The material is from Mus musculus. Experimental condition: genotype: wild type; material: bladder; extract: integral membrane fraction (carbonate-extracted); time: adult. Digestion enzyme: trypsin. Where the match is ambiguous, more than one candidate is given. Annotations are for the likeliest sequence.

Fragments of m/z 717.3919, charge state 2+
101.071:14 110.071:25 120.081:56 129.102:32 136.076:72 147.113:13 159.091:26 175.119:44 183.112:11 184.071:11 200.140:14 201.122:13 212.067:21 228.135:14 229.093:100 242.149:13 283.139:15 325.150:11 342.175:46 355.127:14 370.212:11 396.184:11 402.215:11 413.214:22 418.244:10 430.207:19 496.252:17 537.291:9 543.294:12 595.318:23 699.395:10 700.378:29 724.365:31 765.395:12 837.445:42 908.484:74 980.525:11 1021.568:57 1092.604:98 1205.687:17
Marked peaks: none
Candidate peptides: unknown